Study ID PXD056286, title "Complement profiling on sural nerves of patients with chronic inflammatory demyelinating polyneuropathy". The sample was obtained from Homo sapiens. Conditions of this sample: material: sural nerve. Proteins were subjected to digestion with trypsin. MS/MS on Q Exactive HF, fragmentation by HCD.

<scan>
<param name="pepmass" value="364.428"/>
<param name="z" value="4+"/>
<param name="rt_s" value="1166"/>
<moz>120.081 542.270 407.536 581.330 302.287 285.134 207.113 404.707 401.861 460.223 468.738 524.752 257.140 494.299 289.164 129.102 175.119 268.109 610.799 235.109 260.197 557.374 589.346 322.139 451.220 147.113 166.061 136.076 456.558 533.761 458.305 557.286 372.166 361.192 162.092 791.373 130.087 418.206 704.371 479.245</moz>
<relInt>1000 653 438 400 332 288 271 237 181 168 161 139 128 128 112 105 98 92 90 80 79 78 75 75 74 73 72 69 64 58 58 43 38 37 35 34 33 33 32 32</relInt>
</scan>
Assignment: SFHFQSFRENR
Estimated probability: 0.99
Mods: none
Elemental formula: C65H91N21O18
Backbone bonds with an ion: 9 of 10
Measured neutral mass: 1453.683 Da
Fragment ions:
175.119 y1
289.164 y2
418.206 y3
361.192 y5^2
404.707 y6^2
468.738 y7^2
542.270 y8^2
610.799 y9^2
407.536 y9^3
456.558 y10^3
235.109 b2
372.166 b3
791.373 y6-NH3
460.223 y7-NH3^2
533.761 y8-NH3^2
207.113 a2
257.140 int(FH-CO)
285.134 int(FH)
120.081 Imm-F